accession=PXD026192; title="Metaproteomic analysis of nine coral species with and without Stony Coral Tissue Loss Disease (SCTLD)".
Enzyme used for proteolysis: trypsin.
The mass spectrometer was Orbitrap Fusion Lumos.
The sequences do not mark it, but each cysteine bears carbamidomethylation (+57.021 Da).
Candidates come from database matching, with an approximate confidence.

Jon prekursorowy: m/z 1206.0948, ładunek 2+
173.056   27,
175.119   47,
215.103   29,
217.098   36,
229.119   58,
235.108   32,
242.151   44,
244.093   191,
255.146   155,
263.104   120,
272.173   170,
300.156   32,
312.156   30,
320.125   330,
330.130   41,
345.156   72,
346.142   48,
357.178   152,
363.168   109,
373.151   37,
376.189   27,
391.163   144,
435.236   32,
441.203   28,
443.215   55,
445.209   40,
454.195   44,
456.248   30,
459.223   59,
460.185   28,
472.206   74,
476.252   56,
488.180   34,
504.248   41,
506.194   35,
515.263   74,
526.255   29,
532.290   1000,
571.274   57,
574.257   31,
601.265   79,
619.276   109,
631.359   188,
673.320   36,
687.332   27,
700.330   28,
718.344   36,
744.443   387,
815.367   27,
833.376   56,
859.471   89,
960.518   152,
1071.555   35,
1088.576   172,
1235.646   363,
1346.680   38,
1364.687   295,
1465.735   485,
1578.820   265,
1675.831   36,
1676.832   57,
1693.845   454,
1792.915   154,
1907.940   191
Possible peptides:
1. FDGALN(deam)VDLTEFQTN(deam)LVPYPR, 80%
2. FDGAIN(deam)VDITEFQTN(deam)LVPYPR, 20%
The sequence fits with Ile and with Leu.
Peak identities for the leading candidate: 173.06 [int(DG)], 175.12 [y1], 215.10 [int(N(deam)V)], 229.12 [int(LN(deam))], 235.11 [a2], 242.15 [int(GAL)], 244.09 [int(DGA)], 255.15 [y2-NH3], 263.10 [b2], 272.17 [y2], 300.16 [int(ALN(deam))], 320.13 [b3], 330.13 [int(N(deam)VD)], 357.18 [int(DGAL)], 363.17 [a4], 373.15 [b4-H2O], 391.16 [b4], 435.24 [y3], 443.22 [int(LN(deam)VD)], 476.25 [a5], 504.25 [b5], 515.26 [y4-NH3], 532.29 [y4], 601.27 [b6-H2O], 619.28 [b6], 631.36 [y5], 700.33 [b7-H2O], 718.34 [b7], 744.44 [y6], 815.37 [b8-H2O], 833.38 [b8], 859.47 [y7], 960.52 [y8], 1071.56 [y9-NH3], 1088.58 [y9], 1235.65 [y10], 1346.68 [y11-H2O], 1364.69 [y11], 1465.74 [y12], 1578.82 [y13], 1675.83 [y14-H2O], 1676.83 [y14-NH3], 1693.85 [y14], 1792.92 [y15], 1907.94 [y16]